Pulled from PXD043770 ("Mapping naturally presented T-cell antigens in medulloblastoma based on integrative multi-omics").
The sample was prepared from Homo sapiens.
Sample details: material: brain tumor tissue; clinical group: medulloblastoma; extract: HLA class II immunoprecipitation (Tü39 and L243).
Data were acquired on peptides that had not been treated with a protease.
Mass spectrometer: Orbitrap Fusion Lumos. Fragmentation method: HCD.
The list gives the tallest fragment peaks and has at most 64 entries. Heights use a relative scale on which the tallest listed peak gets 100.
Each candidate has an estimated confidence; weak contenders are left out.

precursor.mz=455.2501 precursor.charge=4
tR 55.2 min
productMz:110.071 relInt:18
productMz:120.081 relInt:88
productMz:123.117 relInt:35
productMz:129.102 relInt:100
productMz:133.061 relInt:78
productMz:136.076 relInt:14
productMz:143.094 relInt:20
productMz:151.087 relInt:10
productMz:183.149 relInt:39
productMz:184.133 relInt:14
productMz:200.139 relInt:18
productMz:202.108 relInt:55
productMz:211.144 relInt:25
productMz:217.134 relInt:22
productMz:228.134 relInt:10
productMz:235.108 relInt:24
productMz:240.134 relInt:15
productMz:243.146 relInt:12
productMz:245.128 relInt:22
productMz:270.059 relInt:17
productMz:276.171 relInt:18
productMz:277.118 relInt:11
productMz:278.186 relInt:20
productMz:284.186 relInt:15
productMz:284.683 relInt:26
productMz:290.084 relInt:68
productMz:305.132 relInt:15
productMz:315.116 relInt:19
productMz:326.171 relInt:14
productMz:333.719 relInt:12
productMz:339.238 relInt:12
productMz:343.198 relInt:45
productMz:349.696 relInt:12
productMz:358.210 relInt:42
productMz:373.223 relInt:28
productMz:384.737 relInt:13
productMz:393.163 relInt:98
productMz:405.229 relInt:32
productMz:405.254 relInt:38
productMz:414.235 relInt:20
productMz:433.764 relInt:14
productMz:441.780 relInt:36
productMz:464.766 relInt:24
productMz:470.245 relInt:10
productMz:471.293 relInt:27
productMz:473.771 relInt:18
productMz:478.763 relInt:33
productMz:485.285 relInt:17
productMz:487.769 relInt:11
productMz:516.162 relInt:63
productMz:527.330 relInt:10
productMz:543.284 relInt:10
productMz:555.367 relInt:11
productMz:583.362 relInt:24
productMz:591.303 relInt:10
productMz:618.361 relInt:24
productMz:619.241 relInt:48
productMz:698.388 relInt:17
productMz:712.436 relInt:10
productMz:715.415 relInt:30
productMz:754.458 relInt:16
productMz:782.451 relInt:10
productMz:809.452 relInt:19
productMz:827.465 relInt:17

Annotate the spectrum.
| m/z | ion |
|---|---|
| 133.06 | y1+ +N |
| 343.20 | y3+ +PI |
| 471.29 | y4+ +K |
| 618.36 | y5+ +F |
| 715.42 | y6+ +P |
| 358.21 | y6++ |
| 712.44 | b6+ |
| 827.47 | b7+ +D |
| 414.24 | b7++ |
| 487.77 | b8++ +F |
| 228.13 | y2-H2O+ |
| 326.17 | y3-NH3+ |
| 698.39 | y6-NH3+ |
| 349.70 | y6-NH3++ |
| 240.13 | b2-H2O+ |
| 809.45 | b7-H2O+ |
| 405.23 | b7-H2O++ |
| 478.76 | b8-H2O++ |
| 543.28 | b9-H2O++ |
| 339.24 | internal KPI |
| 373.22 | internal PFK |
| 583.36 | internal PFKPI |
| 120.08 | immonium F |

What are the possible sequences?
1. EKKVNIDFEPFKPIN, almost certain, 99%

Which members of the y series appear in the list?
y1, y3, y4, y5 and y6.

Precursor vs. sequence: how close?
The calculated m/z equals 455.2504; accordingly, the error equals -0.6 ppm.

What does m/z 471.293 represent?
m/z 471.293 is labelled y4+, which refers to the last 4 residues (KPIN), charge 1+.

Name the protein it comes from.
Eukaryotic peptide chain release factor subunit 1 (ETF1, P62495), residues 107 to 121.